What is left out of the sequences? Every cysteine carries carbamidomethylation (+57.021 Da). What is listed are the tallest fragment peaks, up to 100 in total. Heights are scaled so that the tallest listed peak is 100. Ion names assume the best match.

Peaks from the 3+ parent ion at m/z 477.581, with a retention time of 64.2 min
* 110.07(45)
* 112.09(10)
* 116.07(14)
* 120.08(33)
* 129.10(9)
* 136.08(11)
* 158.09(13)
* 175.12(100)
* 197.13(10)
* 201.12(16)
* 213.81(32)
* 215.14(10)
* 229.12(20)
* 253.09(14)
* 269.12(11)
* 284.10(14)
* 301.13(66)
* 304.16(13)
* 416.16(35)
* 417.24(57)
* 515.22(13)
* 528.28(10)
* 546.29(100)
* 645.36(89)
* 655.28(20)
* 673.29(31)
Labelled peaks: Imm-H 110.07, Imm-R-NH3 112.09, Imm-Y 136.08, y1-NH3 158.09, y1 175.12, int(VE-CO) 201.12, int(VE) 229.12, int(HD) 253.09, b2 301.13, y2 304.16, b3 416.16, y3 417.24, b4 515.22, y4-H2O 528.28, y4 546.29, y5 645.36, b6-H2O 655.28, b6 673.29
Proposed sequence: YHDVSAIVELER
Confidence in the match: confident, 99%
Other candidates: none found
Explained intensity: 83%
Observed mass: 1429.721 Da
Order not fixed by the main ion series: Y1-H2, S5-A6

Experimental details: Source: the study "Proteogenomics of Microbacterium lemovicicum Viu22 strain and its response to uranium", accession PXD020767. In terms of species, the sample is from Microbacterium sp. LEw-1055. Experimental condition: strain: Viu22. Digestion of the proteins employed trypsin. The mass spectrometer used for acquisition was Q Exactive HF.